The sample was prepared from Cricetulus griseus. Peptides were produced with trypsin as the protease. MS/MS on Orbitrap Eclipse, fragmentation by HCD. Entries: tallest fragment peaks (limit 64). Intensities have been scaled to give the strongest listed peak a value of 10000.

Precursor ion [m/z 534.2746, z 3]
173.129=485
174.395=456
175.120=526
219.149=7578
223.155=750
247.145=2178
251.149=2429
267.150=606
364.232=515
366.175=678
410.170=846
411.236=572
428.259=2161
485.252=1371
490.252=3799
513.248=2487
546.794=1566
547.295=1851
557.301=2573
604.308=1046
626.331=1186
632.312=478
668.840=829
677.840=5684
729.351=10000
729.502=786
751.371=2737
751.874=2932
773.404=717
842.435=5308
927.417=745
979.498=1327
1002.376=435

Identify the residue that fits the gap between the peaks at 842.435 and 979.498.
With a residue mass of 137.059, histidine (H) matches the gap of 137.063.

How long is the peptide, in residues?
14 residues long.

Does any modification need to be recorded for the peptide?
No reportable modification.

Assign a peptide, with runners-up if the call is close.
1. VFFDLHIGDEPVGR 99%

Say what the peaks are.
175.12 is y1, 428.26 is y4, 557.30 is y5, 729.35 is y7, 842.44 is y8, 979.50 is y9, 490.25 is y9^2, 546.79 is y10^2, 604.31 is y11^2, 677.84 is y12^2, 751.37 is y13^2, 247.15 is b2, 411.24 is y4-NH3, 668.84 is y12-H2O^2, 219.15 is a2, 223.16 is LH-CO internal, 251.15 is LH internal, 364.23 is LHI internal, 366.18 is DLH internal, 410.17 is FFD internal, 513.25 is FDLH internal, 547.30 is y10^2 M+1, 751.87 is y13^2 M+1

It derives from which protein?
Peptidyl-prolyl cis-trans isomerase (Ppib, G3H533), residues 46 to 59.

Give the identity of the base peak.
It is y7 at m/z 729.351: the last 7 residues (GDEPVGR), charge 1+.

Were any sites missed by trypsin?
None.

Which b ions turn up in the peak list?
b2.